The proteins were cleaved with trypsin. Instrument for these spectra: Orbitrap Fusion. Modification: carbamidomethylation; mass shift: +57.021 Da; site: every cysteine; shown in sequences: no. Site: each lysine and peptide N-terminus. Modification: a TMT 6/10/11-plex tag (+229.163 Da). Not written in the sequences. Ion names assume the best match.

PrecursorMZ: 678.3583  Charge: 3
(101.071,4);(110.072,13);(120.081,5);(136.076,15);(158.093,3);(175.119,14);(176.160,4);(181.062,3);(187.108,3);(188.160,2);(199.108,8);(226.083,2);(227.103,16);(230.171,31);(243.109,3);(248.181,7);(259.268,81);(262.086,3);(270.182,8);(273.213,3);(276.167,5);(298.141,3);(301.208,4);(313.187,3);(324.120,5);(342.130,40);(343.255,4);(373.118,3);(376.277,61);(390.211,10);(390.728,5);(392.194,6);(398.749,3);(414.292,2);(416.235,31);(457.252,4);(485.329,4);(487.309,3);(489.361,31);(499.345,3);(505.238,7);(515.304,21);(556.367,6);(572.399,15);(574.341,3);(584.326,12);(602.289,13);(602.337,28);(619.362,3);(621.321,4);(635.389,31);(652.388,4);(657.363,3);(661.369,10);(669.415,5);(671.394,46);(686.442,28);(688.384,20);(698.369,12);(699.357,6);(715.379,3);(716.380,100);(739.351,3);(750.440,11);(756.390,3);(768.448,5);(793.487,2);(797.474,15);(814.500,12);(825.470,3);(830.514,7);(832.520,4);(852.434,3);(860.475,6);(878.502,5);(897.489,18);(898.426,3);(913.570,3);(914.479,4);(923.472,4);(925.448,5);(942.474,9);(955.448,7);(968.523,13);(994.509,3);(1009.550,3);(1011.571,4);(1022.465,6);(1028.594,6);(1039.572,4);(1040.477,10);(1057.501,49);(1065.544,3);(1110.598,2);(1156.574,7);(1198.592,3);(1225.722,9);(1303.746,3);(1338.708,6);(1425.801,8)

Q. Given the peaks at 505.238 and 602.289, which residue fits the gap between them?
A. Observed 97.051, residue mass 97.053, matched to proline (P).

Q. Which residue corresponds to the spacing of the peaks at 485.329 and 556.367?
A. Between the peaks lies a gap of 71.038, matching alanine (A), for which the residue mass is 71.037.

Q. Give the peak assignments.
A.
| m/z | ion |
|---|---|
| 175.119 | y_1 |
| 276.167 | y_2 |
| 390.211 | y_3 |
| 505.238 | y_4 |
| 602.289 | y_5 |
| 739.351 | y_6 |
| 852.434 | y_7 |
| 923.472 | y_8 |
| 994.509 | y_9 |
| 1065.544 | y_10 |
| 343.255 | b_1 |
| 414.292 | b_2 |
| 485.329 | b_3 |
| 556.367 | b_4 |
| 671.394 | b_5 |
| 768.448 | b_6 |
| 897.489 | b_7 |
| 968.523 | b_8 |
| 1039.572 | b_9 |
| 1110.598 | b_10 |
| 158.093 | y_1-NH3 |
| 750.440 | b_6-H2O |
| 1011.571 | a_9 |
| 298.141 | internal-PEA |
| 324.120 | internal-DPE-H2O |
| 342.130 | internal-DPE |
| 110.072 | H immonium |
| 230.171 | intact tag |

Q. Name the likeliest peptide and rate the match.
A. LAAADPEAAAAIHPN[Deamidated]NTR 0.98

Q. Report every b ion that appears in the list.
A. b1, b2, b3, b4, b5, b6, b7, b8, b9 and b10.